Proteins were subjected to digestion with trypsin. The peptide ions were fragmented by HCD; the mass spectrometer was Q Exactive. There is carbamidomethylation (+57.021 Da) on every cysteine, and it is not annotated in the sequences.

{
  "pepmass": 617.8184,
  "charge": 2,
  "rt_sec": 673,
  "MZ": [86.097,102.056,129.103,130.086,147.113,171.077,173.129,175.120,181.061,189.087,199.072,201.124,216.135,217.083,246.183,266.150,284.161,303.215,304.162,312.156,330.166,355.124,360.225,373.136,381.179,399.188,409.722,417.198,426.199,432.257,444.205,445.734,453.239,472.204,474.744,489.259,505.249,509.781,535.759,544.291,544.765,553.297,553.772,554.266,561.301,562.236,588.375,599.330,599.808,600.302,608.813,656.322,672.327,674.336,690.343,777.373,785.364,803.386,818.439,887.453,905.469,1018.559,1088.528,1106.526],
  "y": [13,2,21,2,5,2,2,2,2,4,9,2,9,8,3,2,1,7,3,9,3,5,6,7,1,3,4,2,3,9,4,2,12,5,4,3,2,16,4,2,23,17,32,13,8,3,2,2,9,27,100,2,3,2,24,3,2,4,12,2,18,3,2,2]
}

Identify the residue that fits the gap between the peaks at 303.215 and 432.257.
The difference is 129.042, which corresponds to glutamate (E), residue mass 129.043.

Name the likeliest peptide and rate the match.
ESLSKEEERK
How sure: 99%

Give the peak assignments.
86.097 → imm. L/I
102.056 → a1
129.103 → y1-H2O
130.086 → y1-NH3
147.113 → y1
173.129 → internal SL-CO
189.087 → a2
199.072 → b2-H2O
201.124 → internal SL
216.135 → internal SK
217.083 → b2
303.215 → y2
312.156 → b3-H2O
330.166 → b3
399.188 → b4-H2O
409.722 → y6++
417.198 → b4
432.257 → y3
453.239 → y7++
509.781 → y8++
535.759 → b9-H2O++
544.291 → y9-H2O++
544.765 → b9++
553.297 → y9++
561.301 → y4
608.813 → precursor-H2O++
656.322 → b6-H2O
672.327 → y5-H2O
674.336 → b6
690.343 → y5
785.364 → b7-H2O
803.386 → b7
818.439 → y6
887.453 → y7-H2O
905.469 → y7
1018.559 → y8
1088.528 → b9

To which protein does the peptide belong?
Iron-sulfur clusters transporter ABCB7, mitochondrial (Abcb7, Q61102), residues 725 to 734.

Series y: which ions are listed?
y1, y2, y3, y4, y5, y6, y7, y8 and y9.

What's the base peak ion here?
The peak at m/z 608.813 belongs to precursor-H2O++, i.e. the whole peptide after loss of water.

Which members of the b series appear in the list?
b2, b3, b4, b6, b7 and b9.